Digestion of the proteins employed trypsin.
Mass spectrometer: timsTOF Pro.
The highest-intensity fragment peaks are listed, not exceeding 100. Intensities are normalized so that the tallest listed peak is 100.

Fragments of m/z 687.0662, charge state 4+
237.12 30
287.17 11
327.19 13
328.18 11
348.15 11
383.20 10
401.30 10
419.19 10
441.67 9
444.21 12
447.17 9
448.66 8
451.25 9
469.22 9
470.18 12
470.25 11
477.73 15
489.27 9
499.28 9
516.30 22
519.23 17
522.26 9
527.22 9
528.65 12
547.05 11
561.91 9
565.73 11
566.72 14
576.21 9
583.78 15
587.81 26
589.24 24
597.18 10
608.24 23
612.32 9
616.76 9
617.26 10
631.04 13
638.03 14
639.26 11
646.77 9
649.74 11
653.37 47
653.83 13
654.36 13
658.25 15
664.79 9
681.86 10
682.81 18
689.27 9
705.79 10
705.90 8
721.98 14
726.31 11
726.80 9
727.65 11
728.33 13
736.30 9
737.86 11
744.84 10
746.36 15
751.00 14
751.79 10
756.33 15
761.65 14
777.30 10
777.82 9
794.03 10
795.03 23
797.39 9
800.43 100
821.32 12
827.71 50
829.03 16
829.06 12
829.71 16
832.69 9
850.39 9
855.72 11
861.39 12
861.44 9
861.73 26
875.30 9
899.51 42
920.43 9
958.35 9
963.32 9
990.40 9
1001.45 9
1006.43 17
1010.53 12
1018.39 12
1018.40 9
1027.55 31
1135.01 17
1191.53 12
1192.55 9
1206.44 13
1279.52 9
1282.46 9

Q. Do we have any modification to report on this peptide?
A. Yes. Modification list: carbamidomethylation on C6 and carbamidomethylation on C9.

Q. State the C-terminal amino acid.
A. Arginine [R].

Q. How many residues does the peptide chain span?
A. The peptide is 22 residues long.

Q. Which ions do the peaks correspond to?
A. 516.30 y4 | 653.37 y5 +H | 327.19 y5^2+ | 800.43 y6 +F | 899.51 y7 +V | 1027.55 y8 +Q | 587.81 y9^2+ +F | 681.86 y11^2+ +GM | 746.36 y12^2+ +E | 756.33 y18^3+ | 794.03 y19^3+ +L | 827.71 y20^3+ +T | 861.39 y21^3+ +T | 726.31 b6 | 499.28 y4-NH3 | 1010.53 y8-NH3 | 737.86 y12-NH3^2+ | 1001.45 y16-H2O^2+ | 348.15 b3-H2O | 777.30 b13-H2O^2+ | 237.12 a2 | 682.81 precursor-NH3^4+ | 861.73 y21^3+ iso1

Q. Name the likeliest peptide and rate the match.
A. YTTLSC(+57.02)RPC(+57.02)DEGMFQVFHDLLR
P(correct): 0.99

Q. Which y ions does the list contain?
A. y4, y5, y6, y7, y8, y9, y11, y12, y18, y19, y20 and y21.

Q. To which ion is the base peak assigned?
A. m/z 800.43 is identified as y6, representing the last 6 residues (FHDLLR), charge 1+.